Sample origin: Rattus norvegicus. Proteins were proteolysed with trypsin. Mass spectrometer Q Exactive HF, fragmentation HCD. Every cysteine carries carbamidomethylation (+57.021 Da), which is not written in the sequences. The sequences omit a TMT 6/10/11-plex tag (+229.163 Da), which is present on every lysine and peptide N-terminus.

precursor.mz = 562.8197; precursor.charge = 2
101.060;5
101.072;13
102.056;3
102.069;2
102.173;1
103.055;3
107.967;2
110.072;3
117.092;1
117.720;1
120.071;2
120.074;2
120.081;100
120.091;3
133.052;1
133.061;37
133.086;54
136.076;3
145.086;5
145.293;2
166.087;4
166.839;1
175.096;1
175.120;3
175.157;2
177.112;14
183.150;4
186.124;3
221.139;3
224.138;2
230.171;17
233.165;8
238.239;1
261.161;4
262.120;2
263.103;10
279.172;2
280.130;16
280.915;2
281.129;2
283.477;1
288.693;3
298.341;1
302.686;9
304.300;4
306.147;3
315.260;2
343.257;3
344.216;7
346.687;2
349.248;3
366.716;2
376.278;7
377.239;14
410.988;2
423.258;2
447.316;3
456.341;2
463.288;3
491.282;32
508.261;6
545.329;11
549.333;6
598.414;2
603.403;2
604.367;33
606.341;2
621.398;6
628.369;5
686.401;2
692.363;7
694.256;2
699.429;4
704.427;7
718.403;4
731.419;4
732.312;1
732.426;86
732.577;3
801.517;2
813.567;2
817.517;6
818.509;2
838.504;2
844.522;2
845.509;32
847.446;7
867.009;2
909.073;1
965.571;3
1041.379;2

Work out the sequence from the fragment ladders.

From precursor m/z 562.8197 and charge 2+, the neutral mass comes to 1123.625 Da.

Stepping through the b ions from the N-terminus, beginning from a proton (1.007):
b1 344.216: +343.209 = N with the terminal +229.16
b2 491.282: +147.066 = F
b3 604.367: +113.085 = L/I
b4 732.426: +128.059 = Q
b5 845.509: +113.083 = L/I
Gap from the last b ion to MH+ - H2O: 261.11 = a gap that may be F + N (this step gives no order)

The steps fix NFLQL[261.11 Da], where a mass stands for residues that they leave open. Leu and Ile weigh the same, so both are written L.

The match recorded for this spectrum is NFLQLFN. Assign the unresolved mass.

FN accounts for the 261.11 gap (calc. 261.111).
Whole peptide: calculated 1123.623 Da, measured 1123.625.

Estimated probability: 98%
Fragment matches: immonium Q at 101.072; immonium F at 120.081; y1 at 133.061; tag ion at 230.171; internal FL-28 at 233.165; internal FL at 261.161; y2-18 at 262.120; y2-17 at 263.103; y2 at 280.130; b1 at 344.216; a2 at 463.288; b2 at 491.282; b3 at 604.367; a4 at 704.427; b4 at 732.426; a5 at 817.517; b5 at 845.509